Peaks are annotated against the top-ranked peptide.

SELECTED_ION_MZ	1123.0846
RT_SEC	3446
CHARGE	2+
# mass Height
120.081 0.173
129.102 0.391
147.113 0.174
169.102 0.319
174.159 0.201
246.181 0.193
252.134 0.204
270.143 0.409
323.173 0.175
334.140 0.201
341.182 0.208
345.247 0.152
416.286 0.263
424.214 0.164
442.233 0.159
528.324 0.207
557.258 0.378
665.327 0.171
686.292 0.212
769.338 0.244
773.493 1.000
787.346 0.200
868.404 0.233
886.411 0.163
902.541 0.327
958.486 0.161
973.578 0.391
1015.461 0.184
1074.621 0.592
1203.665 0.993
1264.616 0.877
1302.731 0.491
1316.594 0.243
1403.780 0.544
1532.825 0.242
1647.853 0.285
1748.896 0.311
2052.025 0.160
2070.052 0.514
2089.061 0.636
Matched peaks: 120.081 [imm. F], 129.102 [a2], 147.113 [y1], 246.181 [y2], 252.134 [int. PAT-H2O], 270.143 [int. PAT], 341.182 [int. PATA], 345.247 [y3], 416.286 [y4], 442.233 [int. PATAT], 557.258 [int. PATATD], 773.493 [y7], 902.541 [y8], 973.578 [y9], 1074.621 [y10], 1203.665 [y11], 1302.731 [y12], 1403.780 [y13], 1532.825 [y14], 1647.853 [y15], 1748.896 [y16], 2089.061 [y20]
Candidates: {"GVPATATDETVETAEPFLAVVK": "almost certain, 99%"}
Monoisotopic mass: 2244.1525 Da | Matched intensity: 65% | Bond coverage: 15 of 21 | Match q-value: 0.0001 | Precursor neutral mass: 2244.155 Da | Residues the ladder does not order: G1-V2, P3-A6, P16-L18

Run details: Protein digestion was performed with trypsin.